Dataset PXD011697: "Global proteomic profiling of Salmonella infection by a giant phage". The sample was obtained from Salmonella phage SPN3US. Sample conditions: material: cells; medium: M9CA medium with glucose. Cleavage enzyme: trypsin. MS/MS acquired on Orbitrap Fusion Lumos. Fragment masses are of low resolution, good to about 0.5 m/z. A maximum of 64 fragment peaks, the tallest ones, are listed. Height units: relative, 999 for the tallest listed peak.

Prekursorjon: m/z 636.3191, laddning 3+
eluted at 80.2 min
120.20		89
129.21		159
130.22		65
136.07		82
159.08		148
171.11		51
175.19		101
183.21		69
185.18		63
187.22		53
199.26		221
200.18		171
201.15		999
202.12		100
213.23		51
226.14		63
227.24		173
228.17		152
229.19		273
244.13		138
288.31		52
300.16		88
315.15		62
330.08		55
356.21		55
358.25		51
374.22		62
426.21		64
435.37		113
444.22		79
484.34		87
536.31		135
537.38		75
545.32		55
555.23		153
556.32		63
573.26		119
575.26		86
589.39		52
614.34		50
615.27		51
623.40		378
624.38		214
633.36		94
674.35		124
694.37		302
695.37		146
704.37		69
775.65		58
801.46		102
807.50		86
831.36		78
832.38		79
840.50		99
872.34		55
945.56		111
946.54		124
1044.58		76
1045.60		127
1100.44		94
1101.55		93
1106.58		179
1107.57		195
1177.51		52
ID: DIEEDKAPSDLASTFLR
Estimated probability: 99%
Mods: none; Molecular formula: C82H131N21O31; Precursor mass error: +1.8 ppm; Backbone bonds with an ion: 12 of 16; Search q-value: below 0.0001; Neutral mass: 1905.935 Da
Fragment ions:
- 201.15: a2
- 623.40: y5
- 694.37: y6
- 229.19: b2
- 1106.58: y10
- 695.37: y6 M+1
- 244.13: b4 2+
- 536.31: y4
- 435.37: y3
- 801.46: b7
- 175.19: y1
- 1100.44: b10
- 120.20: immonium F
- 484.34: b9-H2O 2+
- 807.50: y7
- 775.65: y14 2+
- 288.31: y2
- 589.39: y11 2+
- 358.25: b3